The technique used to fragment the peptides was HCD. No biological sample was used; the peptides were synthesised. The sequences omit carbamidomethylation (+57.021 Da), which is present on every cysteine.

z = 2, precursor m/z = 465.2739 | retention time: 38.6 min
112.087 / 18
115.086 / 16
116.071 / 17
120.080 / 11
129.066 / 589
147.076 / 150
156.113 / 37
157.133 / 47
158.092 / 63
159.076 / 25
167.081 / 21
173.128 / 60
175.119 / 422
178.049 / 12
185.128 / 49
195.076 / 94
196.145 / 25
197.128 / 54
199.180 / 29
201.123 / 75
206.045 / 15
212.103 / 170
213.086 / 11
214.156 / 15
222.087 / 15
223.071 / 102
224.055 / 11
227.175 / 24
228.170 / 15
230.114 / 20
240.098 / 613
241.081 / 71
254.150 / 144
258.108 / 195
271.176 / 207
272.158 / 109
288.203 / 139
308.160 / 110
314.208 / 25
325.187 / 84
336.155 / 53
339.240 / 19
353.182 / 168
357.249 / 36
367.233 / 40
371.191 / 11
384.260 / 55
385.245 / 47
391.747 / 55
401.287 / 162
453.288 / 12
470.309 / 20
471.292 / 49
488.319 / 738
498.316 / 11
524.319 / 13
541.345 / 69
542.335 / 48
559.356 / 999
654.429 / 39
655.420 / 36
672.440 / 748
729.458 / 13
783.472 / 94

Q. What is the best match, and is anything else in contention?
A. EQLASLLR 99%

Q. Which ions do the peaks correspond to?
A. 112.087 = imm R-NH3, 157.133 = int. LA-CO, 158.092 = y1-NH3, 159.076 = int. AS, 173.128 = int. SL-CO, 175.119 = y1, 185.128 = int. LA, 199.180 = int. LL-CO, 201.123 = int. SL, 227.175 = int. LL, 230.114 = a2, 240.098 = b2-H2O, 241.081 = b2-NH3, 254.150 = int. LAS-H2O, 258.108 = b2, 271.176 = y2-NH3, 272.158 = int. LAS, 288.203 = y2, 314.208 = int. SLL, 353.182 = b3-H2O, 371.191 = b3, 384.260 = y3-NH3, 385.245 = int. LASL, 391.747 = y7-H2O²⁺, 401.287 = y3, 470.309 = y4-H2O, 471.292 = y4-NH3, 488.319 = y4, 541.345 = y5-H2O, 559.356 = y5, 654.429 = y6-H2O, 655.420 = y6-NH3, 672.440 = y6, 783.472 = y7-NH3